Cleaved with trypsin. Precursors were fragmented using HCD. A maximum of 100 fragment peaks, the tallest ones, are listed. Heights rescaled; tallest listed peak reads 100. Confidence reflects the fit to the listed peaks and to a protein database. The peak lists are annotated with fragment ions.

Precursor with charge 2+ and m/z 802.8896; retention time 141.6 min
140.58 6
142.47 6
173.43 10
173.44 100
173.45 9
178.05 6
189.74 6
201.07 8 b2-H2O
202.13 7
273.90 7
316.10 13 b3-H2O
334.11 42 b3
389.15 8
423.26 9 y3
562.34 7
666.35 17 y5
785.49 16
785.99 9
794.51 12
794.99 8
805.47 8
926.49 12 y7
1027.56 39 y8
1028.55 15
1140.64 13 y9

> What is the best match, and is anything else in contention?
MSDMITFINEYLK
Estimated probability: 0.99

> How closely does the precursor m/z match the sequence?
Calculated m/z 802.8886 implies an error of +1.3 ppm.